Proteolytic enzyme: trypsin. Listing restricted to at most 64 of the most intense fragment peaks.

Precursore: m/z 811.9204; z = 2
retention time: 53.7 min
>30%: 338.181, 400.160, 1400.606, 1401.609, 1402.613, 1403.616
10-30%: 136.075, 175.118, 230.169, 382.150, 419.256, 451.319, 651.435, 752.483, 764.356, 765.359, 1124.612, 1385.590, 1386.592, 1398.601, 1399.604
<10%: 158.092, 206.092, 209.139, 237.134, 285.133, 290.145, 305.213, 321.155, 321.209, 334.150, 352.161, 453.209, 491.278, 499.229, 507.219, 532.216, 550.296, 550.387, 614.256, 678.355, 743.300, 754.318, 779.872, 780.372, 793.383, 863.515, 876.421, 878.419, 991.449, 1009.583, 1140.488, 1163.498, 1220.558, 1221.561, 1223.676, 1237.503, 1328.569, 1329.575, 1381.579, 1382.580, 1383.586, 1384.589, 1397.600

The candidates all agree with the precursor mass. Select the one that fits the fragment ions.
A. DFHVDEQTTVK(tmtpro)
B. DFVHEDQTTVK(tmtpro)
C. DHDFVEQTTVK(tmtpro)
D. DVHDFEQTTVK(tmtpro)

A, i.e. DFHVDEQTTVK(tmtpro). For the b and y ions, the match counts are 11 for A, 7 for B, 7 for C and 8 for D.

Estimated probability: 0.99
Marked peaks:
- 305.213: tag ion
- 352.161: int HVD
- 382.150: b3-H2O
- 400.160: b3
- 451.319: y1
- 499.229: b4
- 550.387: y2
- 614.256: b5
- 651.435: y3
- 743.300: b6
- 752.483: y4
- 863.515: y5-NH3
- 1009.583: y6
- 1124.612: y7
- 1223.676: y8